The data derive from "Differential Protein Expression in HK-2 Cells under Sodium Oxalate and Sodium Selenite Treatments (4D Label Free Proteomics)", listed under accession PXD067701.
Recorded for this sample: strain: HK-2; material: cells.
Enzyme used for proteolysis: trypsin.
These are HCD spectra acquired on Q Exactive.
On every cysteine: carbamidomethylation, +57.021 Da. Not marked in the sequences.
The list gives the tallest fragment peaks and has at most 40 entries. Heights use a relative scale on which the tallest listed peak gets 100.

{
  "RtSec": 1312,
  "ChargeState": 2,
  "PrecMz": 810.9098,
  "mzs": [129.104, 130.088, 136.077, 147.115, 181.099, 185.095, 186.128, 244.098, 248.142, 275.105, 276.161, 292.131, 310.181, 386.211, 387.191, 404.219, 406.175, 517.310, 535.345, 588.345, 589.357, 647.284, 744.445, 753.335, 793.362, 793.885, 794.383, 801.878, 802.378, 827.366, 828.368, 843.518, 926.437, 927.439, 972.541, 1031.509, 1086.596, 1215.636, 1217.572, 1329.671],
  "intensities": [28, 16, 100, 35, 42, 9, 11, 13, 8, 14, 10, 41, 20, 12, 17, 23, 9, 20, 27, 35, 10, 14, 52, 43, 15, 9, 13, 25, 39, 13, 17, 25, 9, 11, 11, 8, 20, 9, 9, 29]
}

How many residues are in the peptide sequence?
It has 14 residues.

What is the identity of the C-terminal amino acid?
Lysine, symbol K.

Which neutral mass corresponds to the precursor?
1619.805 Da, found by subtracting 1.00728 from the m/z and multiplying the difference by 2.

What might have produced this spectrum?
YQNENEVGVAIQEK
Confidence in the match: confident

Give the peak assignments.
  136.077 imm(Y)
  744.445 y7
  292.131 b2
  802.378 parent-NH3++
  588.345 y5
  147.115 y1
  1329.671 y12
  129.104 y1-H2O
  801.878 parent-H2O++
  843.518 y8
  404.219 y3
  517.310 y4
  1086.596 y10
  387.191 y3-NH3
  130.088 y1-NH3
  275.105 b2-NH3
  244.098 int NE
  386.211 y3-H2O
  972.541 y9
  276.161 y2
  1217.572 b11
  1215.636 y11
  406.175 b3

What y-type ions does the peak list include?
y1, y2, y3, y4, y5, y7, y8, y9, y10, y11 and y12.

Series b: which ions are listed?
b2, b3 and b11.